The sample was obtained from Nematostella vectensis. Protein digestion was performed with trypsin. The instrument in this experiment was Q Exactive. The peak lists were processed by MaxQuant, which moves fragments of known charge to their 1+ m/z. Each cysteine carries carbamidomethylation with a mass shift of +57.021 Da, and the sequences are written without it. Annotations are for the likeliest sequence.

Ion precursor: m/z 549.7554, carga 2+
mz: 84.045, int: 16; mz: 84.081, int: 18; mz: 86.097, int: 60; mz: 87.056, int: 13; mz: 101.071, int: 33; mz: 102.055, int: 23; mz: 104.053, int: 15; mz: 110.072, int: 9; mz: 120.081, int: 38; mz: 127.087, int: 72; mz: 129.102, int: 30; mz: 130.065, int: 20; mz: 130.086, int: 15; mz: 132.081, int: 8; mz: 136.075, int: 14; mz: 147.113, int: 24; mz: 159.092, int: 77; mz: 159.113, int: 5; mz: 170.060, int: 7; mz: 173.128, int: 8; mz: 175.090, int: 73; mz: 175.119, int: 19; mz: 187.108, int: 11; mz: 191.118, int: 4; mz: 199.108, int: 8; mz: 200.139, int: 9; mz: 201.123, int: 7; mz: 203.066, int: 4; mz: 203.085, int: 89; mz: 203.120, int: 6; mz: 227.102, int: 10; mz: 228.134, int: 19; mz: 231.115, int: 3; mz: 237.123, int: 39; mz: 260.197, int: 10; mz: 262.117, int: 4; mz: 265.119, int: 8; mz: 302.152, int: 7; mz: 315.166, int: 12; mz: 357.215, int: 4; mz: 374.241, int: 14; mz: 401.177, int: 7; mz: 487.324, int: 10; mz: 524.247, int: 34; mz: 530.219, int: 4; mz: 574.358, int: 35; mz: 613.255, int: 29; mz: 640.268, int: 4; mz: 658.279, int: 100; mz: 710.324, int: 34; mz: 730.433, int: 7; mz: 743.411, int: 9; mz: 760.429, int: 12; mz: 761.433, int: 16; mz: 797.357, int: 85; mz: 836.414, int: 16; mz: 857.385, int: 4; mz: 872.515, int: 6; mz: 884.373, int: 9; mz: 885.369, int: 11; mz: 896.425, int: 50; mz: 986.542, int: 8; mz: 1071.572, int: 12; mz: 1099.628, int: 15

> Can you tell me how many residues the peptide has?
Its length is 9 residues.

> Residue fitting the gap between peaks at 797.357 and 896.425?
Gap 99.068: valine (V), residue mass 99.068.

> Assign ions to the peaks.
175.119 = y1 +R | 524.247 = y4 +GYE | 710.324 = y5 +W | 797.357 = y6 +S | 896.425 = y7 +V | 203.085 = b2 +AM | 302.152 = b3 +V | 175.090 = a2 | 84.045 = immonium E-18 | 102.055 = immonium E | 104.053 = immonium M | 136.075 = immonium Y | 159.092 = immonium W

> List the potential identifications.
AMVSWGYER, 0.99